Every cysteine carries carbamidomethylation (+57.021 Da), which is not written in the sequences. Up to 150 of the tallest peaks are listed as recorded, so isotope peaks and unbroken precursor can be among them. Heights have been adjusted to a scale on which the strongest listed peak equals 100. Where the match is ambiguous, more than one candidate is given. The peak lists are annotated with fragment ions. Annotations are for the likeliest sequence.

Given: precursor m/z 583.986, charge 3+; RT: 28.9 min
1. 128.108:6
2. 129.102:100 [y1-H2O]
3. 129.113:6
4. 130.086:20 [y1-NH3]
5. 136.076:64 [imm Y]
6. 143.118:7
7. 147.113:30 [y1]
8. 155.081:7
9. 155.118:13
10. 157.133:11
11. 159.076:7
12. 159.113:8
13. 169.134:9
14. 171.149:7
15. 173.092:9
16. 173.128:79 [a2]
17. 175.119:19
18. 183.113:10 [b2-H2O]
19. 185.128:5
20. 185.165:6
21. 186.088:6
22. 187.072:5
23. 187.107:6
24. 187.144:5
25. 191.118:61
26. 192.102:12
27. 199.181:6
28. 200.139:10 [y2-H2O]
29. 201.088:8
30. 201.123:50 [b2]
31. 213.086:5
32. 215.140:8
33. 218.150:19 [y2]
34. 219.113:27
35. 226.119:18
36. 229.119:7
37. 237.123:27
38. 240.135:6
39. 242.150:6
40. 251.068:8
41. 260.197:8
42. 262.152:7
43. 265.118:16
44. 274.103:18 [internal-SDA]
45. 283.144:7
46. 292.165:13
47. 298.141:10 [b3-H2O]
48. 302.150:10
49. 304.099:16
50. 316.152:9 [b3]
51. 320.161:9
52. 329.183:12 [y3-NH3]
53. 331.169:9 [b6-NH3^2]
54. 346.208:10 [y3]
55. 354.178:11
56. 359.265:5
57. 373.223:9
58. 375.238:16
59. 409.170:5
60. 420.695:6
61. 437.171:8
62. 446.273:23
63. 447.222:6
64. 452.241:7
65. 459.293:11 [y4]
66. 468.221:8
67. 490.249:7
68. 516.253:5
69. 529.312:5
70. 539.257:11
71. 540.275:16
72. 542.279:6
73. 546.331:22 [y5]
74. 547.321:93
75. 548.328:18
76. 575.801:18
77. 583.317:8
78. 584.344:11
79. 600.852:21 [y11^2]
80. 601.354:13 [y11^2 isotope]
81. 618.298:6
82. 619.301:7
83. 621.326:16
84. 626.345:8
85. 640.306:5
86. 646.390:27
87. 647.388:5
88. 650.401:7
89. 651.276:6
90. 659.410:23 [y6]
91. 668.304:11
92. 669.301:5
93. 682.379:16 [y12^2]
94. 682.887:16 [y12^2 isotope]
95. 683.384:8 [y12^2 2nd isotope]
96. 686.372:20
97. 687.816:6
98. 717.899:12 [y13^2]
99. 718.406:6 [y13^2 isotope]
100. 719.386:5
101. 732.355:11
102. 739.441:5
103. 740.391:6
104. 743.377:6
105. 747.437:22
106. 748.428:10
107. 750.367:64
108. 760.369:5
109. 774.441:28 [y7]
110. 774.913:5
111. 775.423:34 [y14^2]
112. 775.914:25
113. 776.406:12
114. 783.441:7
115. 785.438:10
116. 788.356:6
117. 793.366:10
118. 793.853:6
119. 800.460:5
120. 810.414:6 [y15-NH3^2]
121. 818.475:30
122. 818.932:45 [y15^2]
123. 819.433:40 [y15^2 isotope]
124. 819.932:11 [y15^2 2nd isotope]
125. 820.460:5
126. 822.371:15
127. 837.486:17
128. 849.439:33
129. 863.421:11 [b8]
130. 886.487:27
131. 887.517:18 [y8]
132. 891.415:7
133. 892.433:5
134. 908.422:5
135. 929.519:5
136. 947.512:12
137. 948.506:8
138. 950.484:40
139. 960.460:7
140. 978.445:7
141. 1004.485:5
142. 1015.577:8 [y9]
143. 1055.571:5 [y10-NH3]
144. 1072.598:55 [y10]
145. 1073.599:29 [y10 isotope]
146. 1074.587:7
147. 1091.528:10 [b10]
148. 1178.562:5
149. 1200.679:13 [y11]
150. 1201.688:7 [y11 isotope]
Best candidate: LSDAYKGQLDLSLQAK
Confidence in the match: 0.99
Molecular formula: C77H128N20O26; Monoisotopic mass: 1748.9309 Da; Backbone bonds with an ion: 15 of 15; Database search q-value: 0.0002; Precursor neutral mass: 1748.936 Da
Likely co-fragmented peptide: YTPQQNAEATVTALSR, 3+, precursor 583.96. Ions: 175.119 = y1, 262.152 = y2, 265.118 = b2, 375.238 = y3, 446.273 = y4, 547.321 = y5, 646.390 = y6, 747.437 = y7, 818.475 = y8, 947.512 = y9

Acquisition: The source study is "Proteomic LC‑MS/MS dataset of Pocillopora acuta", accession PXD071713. Organism(s): Pocillopora acuta. The sample: material: whole larvae (pool of 10); time: planula larva. Proteolysis: trypsin. How were the spectra acquired? On Q Exactive HF, using HCD.